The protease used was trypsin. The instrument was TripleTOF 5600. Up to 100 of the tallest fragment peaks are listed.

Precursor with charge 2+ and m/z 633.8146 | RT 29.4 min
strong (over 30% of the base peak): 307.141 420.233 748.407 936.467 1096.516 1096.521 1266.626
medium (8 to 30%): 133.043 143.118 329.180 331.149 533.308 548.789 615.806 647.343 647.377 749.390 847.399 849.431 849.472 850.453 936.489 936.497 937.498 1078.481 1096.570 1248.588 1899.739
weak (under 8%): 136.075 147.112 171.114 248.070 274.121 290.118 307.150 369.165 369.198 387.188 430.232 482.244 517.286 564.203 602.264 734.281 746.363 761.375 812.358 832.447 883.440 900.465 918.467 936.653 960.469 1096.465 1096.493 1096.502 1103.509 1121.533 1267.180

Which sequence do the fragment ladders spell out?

Charge 2+ and m/z 633.8146 put the neutral mass of the precursor at 1265.615 Da.

y ladder from the C-terminus, baseline water + proton = 19.018:
y1 147.112: +128.094 = K
y2 307.141: +160.029 = C(+57.02)
y3 420.233: +113.092 = L/I
y4 533.308: +113.075 = L/I
y5 647.343: +114.035 = N
y6 748.407: +101.064 = T
y8 936.489: +188.082 = a gap (could be S + T, in either order)
y9 1096.516: +160.027 = C(+57.02)
Step from the final y ion to the whole peptide (MH+): 170.11 = a gap (could be A + V, or G + L/I, in either order)

Here is the b series, read from the N-terminus and starting from a proton (1.007):
b2 171.114: +170.107 = a gap (could be A + V, or G + L/I, in either order)
b3 331.149: +160.035 = C(+57.02)
b? 847.399: +516.250 = residues not identified by this step
b? 960.469: +113.070 = L/I
How far from the last b ion to MH+ minus water? 288.14 = a gap (could be C(+57.02) + K, in either order)

That gives (170.107 Da)C[Carbamidomethyl](188.082 Da)TNLLC[Carbamidomethyl]K; these steps do not settle the rest. Read L as L or I.

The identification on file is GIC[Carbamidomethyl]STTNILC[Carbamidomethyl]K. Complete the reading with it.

The gap of 170.107 is GI, calculated 170.106.
The gap of 188.082 is ST, calculated 188.080.
The whole peptide comes to 1265.611 Da, against 1265.615 measured.

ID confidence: 0.99
Peak annotations: 147.112 is y1+; 307.141 is y2+; 420.233 is y3+; 533.308 is y4+; 647.343 is y5+; 748.407 is y6+; 936.489 is y8+; 1096.516 is y9+; 171.114 is b2+; 331.149 is b3+; 847.399 is b8+; 960.469 is b9+; 290.118 is y2-NH3+; 918.467 is y8-H2O+; 1078.481 is y9-H2O+; 602.264 is b6-H2O+; 143.118 is a2+; 1266.626 is precursor+; 329.180 is int(TNI); 430.232 is int(TTNI); 133.043 is C(cam) immonium